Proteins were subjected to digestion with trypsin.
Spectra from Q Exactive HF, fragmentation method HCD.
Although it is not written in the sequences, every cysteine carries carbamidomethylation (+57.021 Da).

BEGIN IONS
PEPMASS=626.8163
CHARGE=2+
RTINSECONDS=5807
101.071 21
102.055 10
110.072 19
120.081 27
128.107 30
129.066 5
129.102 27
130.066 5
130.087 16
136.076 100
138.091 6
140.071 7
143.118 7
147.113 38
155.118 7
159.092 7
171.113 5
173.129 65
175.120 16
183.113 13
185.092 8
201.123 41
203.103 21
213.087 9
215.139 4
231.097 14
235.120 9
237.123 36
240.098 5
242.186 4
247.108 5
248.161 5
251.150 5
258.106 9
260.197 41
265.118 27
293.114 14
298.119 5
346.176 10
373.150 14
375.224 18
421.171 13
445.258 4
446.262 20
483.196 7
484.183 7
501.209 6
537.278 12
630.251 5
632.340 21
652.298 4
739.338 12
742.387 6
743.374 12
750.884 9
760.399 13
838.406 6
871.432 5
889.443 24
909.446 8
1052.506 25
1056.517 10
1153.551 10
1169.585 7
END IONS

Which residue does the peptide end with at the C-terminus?
K, lysine.

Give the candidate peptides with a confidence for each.
1) VTYEQWADIK	near certain

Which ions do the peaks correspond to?
101.07 → Imm-Q
102.06 → Imm-E
129.10 → y1-H2O
130.09 → y1-NH3
136.08 → Imm-Y
147.11 → y1
159.09 → Imm-W
173.13 → a2
183.11 → b2-H2O
201.12 → b2
237.12 → internal TY-CO
240.10 → internal EQ-H2O
242.19 → y2-H2O
247.11 → internal TY-H2O
258.11 → internal EQ
260.20 → y2
265.12 → internal TY
293.11 → internal YE
346.18 → b3-H2O
373.15 → internal WAD
375.22 → y3
421.17 → internal YEQ
446.26 → y4
501.21 → internal QWAD
632.34 → y5
742.39 → y6-H2O
743.37 → y6-NH3
760.40 → y6
871.43 → y7-H2O
889.44 → y7
1052.51 → y8
1153.55 → y9

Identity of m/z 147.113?
The peak at m/z 147.113 comes from y1, that is, the last residue (K), charge 1+.

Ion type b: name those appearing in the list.
b2.